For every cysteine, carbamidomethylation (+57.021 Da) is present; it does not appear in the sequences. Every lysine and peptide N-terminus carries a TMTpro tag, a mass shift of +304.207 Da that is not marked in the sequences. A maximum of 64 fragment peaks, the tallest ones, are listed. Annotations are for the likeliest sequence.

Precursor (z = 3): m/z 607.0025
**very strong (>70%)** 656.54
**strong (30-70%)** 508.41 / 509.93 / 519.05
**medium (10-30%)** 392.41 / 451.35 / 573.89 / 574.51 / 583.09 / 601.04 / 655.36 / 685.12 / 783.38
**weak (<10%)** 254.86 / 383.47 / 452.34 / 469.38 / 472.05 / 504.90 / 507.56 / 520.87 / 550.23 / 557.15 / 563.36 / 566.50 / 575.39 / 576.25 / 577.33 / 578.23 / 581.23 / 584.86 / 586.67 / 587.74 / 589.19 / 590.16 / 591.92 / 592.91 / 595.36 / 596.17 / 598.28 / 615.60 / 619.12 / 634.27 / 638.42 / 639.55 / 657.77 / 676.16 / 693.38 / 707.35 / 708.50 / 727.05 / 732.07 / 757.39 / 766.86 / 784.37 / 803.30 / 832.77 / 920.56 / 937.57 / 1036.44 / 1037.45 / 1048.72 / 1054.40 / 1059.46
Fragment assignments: y(1) (451.35) | y(2) (508.41) | y(3) (655.36) | y(4) (783.38) | b(6) (937.57) | b(6)²⁺ (469.38) | b(7) (1036.44) | b(7)²⁺ (519.05) | b(8)²⁺ (583.09) | b(9)²⁺ (656.54) | b(10)²⁺ (685.12) | b(7)-H2O²⁺ (509.93) | b(8)-H2O²⁺ (573.89) | y(4)²⁺ or a(1) (392.41) | p-H2O³⁺ (601.04) | y(1) 13C (452.34) | y(4) 13C (784.37)
Leading candidate: N(deam)GIMDTVQFGK 0.75
Precursor neutral mass: 1817.986 Da

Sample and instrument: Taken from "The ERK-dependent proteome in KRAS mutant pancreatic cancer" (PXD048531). Source organism: Homo sapiens. The study maps ERK-dependent protein and phosphosite changes in KRAS mutant pancreatic cancer cell lines treated with the selective ERK1/2 inhibitor SCH772984 or DMSO for 1 and 24 h. Each cell line forms one TMTpro 16-plex set (quadruplicates per condition and time), fractionated by high-pH reversed phase and analysed for global proteome and Fe-NTA/TiO2-enriched phosphoproteome. Experimental condition: material: cultured cells; health: pancreatic ductal adenocarcinoma (KRAS mutant); extract: total peptides (global proteome); multiplexed conditions: SCH772984 1 uM vs vehicle (DMSO), 1 h and 24 h; fraction: 8. Digestion: trypsin. For these measurements the instrument was Orbitrap Fusion Lumos and fragmentation was done by CID. Expect fragment mass errors of up to 0.5 m/z.